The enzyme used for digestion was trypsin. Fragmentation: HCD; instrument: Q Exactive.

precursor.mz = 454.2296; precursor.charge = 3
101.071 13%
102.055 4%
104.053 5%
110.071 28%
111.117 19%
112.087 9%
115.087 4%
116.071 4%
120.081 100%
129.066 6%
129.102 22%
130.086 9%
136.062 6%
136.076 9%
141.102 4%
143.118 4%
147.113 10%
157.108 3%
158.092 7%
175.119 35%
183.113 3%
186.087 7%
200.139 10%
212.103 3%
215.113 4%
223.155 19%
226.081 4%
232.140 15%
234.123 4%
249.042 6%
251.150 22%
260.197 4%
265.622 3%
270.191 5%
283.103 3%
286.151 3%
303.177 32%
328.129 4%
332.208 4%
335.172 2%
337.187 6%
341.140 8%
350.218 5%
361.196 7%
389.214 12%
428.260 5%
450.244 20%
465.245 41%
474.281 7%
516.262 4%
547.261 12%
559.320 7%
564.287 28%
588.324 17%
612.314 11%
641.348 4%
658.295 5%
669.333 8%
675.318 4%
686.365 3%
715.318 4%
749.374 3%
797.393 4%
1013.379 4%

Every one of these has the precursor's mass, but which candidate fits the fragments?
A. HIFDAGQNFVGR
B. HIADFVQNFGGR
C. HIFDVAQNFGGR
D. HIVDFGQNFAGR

HIVDFGQNFAGR (D). Compare the matched b and y ions: 4 for A, 4 for B, 5 for C and 13 for D.

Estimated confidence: firm, 99%
Explained peaks:
y1	175.12
y2	232.14
y3	303.18
y4	450.24
y5	564.29
y7	749.37
b2	251.15
b3	350.22
b4	465.25
b5	612.31
b6	669.33
b6++	335.17
b7	797.39
y1-H2O	157.11
y1-NH3	158.09
y2-NH3	215.11
y3-NH3	286.15
y5-NH3	547.26
y6-NH3	675.32
b3-H2O	332.21
a2	223.16
int. AG	129.07
int. GQ	186.09
imm(Q)	101.07
imm(H)	110.07
imm(R-NH3)	112.09
imm(F)	120.08
Apparently also in the isolation window: RFGLNPNGIVDR, 3+, precursor 453.25. Ions: b3 361.20, y3 389.21, b4 474.28, y5 559.32, b5 588.32